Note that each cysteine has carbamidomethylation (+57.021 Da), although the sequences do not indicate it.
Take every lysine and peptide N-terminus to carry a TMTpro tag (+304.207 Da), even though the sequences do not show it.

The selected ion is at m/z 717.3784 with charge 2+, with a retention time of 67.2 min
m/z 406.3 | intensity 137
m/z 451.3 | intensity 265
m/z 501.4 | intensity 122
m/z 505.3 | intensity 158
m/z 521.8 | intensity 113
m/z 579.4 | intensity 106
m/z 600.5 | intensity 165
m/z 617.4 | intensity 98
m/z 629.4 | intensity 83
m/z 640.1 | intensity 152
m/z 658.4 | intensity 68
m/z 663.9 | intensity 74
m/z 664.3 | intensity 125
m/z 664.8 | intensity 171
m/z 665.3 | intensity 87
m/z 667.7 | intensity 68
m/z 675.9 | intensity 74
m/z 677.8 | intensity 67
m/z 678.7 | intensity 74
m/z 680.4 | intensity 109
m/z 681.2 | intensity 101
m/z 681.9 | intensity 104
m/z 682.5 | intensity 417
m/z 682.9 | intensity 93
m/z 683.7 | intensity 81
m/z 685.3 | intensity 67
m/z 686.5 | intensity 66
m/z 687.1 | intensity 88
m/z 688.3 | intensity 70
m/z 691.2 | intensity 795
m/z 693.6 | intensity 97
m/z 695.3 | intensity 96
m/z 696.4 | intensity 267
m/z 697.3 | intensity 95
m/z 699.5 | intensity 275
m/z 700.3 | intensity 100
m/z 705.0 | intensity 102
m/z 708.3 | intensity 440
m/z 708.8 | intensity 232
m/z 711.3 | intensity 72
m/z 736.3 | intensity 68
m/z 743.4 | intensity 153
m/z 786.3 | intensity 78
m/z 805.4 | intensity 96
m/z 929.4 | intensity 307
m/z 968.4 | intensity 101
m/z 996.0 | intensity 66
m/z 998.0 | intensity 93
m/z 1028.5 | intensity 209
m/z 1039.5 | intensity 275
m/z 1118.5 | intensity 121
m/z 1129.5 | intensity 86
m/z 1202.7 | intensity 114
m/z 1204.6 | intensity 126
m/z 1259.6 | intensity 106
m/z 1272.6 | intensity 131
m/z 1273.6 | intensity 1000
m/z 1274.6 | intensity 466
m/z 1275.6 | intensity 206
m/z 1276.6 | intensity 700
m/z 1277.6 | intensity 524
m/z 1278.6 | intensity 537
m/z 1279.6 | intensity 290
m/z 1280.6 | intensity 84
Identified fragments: [(629.4, "y5"), (743.4, "y7"), (929.4, "y8"), (1028.5, "y9"), (406.3, "b1"), (505.3, "b2"), (691.2, "b3"), (805.4, "b5"), (968.4, "b6"), (1039.5, "b7"), (1202.7, "b8"), (1259.6, "b9"), (708.3, "prec-H2O++")]
Best match: TVWGGYAYGR
P(correct): 99%
Alternative assignments: none
Molecular formula: C61[13C]7H97N15[15N]2O17
Mass error: -0.1 ppm
Measured neutral mass: 1432.742 Da
Termini: one end was not made by the enzyme
Order not fixed by the main ion series: none

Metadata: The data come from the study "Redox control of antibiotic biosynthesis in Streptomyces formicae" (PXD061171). This sample is of Streptomyces formicae origin. Experimental condition: material: whole-cell biomass; medium: SFM agar; time: 5 days growth. The proteins were cleaved with trypsin. The peptide ions were fragmented by CID; the mass spectrometer was Orbitrap Eclipse. Fragment m/z values are accurate only to about 0.5.